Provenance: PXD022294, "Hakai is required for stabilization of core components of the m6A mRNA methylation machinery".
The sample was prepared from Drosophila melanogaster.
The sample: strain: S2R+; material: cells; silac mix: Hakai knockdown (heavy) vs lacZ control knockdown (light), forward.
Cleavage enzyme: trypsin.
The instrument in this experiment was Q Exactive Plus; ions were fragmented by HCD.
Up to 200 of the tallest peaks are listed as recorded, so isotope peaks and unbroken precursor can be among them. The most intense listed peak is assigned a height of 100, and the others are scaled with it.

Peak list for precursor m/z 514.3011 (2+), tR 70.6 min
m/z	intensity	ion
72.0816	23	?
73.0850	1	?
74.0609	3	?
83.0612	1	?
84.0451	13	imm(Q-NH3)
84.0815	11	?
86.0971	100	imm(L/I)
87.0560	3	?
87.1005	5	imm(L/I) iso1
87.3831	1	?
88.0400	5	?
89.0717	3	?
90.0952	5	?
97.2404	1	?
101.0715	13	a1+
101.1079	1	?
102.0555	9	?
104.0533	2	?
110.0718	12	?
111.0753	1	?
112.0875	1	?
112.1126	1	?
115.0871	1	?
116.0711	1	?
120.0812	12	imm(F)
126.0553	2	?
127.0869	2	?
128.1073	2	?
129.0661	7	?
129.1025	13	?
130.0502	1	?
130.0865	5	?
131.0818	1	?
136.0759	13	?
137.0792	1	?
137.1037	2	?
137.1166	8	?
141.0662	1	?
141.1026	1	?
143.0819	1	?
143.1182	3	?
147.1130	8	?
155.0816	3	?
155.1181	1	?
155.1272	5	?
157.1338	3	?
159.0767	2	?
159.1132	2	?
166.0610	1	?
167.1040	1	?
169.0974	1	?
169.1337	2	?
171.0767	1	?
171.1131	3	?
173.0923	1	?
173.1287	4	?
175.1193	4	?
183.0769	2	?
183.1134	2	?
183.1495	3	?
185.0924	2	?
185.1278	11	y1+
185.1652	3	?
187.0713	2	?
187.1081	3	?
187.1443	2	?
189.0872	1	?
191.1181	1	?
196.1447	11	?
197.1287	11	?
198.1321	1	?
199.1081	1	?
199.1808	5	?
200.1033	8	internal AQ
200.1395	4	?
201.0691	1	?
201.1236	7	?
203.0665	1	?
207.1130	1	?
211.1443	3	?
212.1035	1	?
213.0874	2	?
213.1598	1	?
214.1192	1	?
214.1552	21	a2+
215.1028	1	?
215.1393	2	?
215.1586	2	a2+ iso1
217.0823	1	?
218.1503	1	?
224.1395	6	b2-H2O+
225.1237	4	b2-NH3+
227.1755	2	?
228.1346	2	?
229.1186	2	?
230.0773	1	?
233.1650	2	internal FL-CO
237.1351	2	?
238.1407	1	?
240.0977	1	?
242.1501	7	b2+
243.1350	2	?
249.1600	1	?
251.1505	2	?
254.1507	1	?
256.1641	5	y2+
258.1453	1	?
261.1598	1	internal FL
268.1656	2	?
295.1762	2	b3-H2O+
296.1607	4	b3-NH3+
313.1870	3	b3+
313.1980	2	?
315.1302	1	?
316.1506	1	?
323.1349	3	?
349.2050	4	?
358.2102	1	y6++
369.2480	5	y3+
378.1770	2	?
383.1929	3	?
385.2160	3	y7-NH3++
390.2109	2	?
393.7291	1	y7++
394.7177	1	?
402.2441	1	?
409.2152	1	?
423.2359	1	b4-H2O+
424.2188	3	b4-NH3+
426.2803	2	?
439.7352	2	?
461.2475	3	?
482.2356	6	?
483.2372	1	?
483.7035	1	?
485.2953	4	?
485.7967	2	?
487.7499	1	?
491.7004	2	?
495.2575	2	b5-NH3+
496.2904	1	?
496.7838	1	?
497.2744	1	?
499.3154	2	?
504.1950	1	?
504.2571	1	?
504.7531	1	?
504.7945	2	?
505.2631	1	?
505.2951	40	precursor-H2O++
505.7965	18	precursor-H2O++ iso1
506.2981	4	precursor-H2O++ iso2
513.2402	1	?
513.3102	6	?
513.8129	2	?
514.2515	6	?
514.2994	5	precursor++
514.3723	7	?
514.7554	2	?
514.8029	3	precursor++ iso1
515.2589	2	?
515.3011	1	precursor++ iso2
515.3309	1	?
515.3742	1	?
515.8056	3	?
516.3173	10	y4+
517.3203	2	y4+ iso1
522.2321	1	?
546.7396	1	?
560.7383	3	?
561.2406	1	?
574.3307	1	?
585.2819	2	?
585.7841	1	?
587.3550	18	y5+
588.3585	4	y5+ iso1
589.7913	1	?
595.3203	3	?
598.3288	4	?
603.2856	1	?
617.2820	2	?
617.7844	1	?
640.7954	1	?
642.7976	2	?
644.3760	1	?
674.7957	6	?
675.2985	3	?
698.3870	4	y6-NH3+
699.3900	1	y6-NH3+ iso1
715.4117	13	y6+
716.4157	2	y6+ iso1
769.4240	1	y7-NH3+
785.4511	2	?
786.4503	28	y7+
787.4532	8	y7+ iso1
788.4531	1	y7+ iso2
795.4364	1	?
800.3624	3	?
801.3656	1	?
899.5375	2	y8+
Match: QIAQAFLAR[+10.0083] (prob. 99%)
Modified residues: a heavy SILAC label on R9 | Theoretical neutral mass: 1026.5850 Da | Precursor mass error: +2.6 ppm | Share of listed intensity explained: 49% | Cleavages seen: 8 of 8 | Neutral mass: 1026.588 Da | Residues the ladder does not order: none